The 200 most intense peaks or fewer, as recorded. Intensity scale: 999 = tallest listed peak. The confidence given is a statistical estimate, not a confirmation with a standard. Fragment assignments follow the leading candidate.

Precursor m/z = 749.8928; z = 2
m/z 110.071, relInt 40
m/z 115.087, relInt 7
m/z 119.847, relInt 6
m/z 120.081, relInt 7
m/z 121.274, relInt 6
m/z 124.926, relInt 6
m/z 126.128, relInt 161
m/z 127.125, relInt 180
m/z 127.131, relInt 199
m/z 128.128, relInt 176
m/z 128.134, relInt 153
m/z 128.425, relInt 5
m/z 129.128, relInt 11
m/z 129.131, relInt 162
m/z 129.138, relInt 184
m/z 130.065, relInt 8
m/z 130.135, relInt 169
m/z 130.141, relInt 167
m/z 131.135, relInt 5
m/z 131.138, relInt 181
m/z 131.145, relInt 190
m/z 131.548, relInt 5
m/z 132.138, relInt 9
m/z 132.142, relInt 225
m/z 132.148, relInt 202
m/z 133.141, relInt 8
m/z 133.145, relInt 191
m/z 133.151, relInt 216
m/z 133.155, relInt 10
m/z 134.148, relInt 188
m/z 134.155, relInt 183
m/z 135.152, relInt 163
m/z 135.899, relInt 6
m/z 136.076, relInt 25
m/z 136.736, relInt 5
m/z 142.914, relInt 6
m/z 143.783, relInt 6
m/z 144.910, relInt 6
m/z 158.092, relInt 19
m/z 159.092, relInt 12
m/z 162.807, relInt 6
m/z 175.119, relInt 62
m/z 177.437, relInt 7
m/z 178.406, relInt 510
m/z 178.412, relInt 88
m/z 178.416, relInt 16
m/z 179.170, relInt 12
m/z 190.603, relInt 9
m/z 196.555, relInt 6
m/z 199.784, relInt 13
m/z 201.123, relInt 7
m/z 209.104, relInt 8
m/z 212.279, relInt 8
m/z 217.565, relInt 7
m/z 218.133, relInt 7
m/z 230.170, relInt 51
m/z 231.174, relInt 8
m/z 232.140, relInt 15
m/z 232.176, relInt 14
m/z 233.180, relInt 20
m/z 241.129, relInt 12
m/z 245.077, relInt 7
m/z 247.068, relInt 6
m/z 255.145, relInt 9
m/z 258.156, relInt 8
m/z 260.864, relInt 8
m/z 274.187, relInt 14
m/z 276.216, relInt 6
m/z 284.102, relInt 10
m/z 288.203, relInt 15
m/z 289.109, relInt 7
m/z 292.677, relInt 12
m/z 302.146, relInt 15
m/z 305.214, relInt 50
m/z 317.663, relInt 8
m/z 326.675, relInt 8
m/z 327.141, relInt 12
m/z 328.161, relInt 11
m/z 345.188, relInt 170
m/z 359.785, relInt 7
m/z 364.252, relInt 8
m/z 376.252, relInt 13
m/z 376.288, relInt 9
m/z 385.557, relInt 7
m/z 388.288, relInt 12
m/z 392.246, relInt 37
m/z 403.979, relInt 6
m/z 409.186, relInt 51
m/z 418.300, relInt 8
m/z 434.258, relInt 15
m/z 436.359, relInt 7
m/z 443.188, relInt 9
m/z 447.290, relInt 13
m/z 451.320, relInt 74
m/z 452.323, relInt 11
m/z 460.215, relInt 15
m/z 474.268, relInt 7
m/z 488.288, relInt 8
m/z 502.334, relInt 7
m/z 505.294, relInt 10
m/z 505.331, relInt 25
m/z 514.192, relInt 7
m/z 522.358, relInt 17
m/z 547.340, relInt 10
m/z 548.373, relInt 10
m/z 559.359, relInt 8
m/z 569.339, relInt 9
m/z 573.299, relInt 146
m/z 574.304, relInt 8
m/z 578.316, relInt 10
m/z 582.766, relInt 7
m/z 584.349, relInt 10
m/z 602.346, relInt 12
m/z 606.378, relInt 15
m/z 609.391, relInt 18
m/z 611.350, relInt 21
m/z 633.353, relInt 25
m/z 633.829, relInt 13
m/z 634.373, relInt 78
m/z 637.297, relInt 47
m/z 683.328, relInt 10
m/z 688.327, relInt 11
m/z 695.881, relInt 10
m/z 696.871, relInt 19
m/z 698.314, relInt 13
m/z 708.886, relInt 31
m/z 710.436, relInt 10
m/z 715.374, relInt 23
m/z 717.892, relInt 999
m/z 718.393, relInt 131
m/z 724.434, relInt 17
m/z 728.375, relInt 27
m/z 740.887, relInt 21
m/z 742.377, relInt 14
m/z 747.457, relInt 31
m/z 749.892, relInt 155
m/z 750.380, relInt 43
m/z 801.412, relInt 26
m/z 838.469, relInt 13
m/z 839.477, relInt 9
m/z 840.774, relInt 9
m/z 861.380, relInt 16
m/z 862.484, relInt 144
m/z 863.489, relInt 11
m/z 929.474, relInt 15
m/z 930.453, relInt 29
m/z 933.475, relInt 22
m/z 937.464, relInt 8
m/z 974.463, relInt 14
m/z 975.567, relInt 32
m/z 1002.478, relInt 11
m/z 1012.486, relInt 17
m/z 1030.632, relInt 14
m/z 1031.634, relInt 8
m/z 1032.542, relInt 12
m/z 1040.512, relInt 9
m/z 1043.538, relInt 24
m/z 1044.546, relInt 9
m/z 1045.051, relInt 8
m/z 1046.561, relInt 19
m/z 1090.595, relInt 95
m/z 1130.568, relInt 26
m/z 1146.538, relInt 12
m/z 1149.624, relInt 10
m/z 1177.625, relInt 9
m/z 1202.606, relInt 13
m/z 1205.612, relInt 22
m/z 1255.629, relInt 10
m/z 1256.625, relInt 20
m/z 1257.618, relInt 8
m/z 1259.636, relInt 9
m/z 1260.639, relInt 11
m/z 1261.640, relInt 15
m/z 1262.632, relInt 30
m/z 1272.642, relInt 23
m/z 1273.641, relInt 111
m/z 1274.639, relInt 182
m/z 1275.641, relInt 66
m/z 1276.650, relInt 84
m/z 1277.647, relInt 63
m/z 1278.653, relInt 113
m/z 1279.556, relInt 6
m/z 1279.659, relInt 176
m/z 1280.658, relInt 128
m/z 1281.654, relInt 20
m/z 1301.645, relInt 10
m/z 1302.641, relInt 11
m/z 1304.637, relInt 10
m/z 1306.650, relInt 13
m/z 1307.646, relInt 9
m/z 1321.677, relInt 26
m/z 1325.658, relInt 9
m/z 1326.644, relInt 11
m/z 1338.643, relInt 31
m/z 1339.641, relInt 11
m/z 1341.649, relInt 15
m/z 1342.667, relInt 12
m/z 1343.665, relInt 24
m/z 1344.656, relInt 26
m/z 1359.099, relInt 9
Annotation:
- 175.12: y1
- 409.19: y3
- 637.30: y5
- 392.25: b1
- 505.33: b2
- 634.37: b3
- 747.46: b4
- 862.48: b5
- 975.57: b6
- 1090.60: b7
- 1177.63: b8
- 158.09: y1-NH3
- 258.16: y2-CH4SO
- 345.19: y3-CH4SO
- 460.22: y4-CH4SO
- 573.30: y5-CH4SO
- 688.33: y6-CH4SO
- 801.41: y7-CH4SO
- 930.45: y8-CH4SO
- 1043.54: y9-CH4SO
- 1306.65: b9-H2O
- 364.25: a1
- 606.38: a3
- 717.89: precursor-CH4SO++
- 740.89: precursor-H2O++
- 749.89: precursor++
- 305.21: cleaved tag
- 126.13: reporter ion
- 127.13: reporter ion
- 127.13: reporter ion
- 128.13: reporter ion
- 128.13: reporter ion
- 129.13: reporter ion
- 129.13: reporter ion
- 129.14: reporter ion
- 130.14: reporter ion
- 130.14: reporter ion
- 131.14: reporter ion
- 131.14: reporter ion
- 131.15: reporter ion
- 132.14: reporter ion
- 132.14: reporter ion
- 132.15: reporter ion
- 133.14: reporter ion
- 133.15: reporter ion
- 133.15: reporter ion
- 133.16: reporter ion
- 134.15: reporter ion
- 134.16: reporter ion
- 135.15: reporter ion
- 574.30: y5-CH4SO isotope
- 718.39: precursor-CH4SO++ isotope
- 863.49: b5 isotope
- 1044.55: y9-CH4SO isotope
- 1307.65: b9-H2O isotope
Peptide call: (tmtpro)-SLEIDLDSM(ox)R
Match confidence: fairly high
Modified residues: a TMTpro tag on the N-terminus and oxidation on M9 | Elemental formula: C56[13C]7H108N14[15N]2O23S | Calculated mass: 1497.7669 Da | Precursor mass error: +2.7 ppm | Bonds covered: 9 of 9 | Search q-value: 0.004 | Species: Homo sapiens | Neutral mass: 1497.771 Da | Stretches of unproven order: none

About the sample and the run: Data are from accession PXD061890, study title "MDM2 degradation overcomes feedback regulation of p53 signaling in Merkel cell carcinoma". Sample: Homo sapiens. Proteins were proteolysed with trypsin. Acquisition details: instrument Orbitrap Fusion Lumos, fragmentation HCD.